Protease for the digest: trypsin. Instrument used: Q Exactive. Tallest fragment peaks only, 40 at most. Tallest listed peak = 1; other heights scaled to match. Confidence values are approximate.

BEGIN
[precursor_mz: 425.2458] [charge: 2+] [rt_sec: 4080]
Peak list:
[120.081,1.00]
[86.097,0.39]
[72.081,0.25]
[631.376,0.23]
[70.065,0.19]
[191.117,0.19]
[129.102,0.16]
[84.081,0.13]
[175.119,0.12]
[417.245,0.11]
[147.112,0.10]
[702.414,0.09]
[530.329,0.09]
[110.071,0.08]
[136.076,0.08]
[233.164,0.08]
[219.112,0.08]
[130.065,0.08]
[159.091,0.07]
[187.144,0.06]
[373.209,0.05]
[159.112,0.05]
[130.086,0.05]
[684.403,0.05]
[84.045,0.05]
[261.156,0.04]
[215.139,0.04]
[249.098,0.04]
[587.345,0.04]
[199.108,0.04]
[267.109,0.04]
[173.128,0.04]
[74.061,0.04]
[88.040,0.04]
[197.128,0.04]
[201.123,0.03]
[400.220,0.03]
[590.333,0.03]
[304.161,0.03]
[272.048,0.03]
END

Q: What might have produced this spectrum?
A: {"FATLLER": "very high"}

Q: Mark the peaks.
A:
175.119	y1
304.161	y2
417.245	y3
530.329	y4
631.376	y5
702.414	y6
219.112	b2
400.220	y3-NH3
684.403	y6-H2O
191.117	a2
187.144	internal TL-CO
197.128	internal TL-H2O
215.139	internal TL
74.061	imm. T
84.045	imm. E-H2O
86.097	imm. L/I
120.081	imm. F

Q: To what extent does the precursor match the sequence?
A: The expected m/z is 425.2451, making the error +1.7 ppm.

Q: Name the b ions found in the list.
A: b2.

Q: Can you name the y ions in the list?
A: y1, y2, y3, y4, y5 and y6.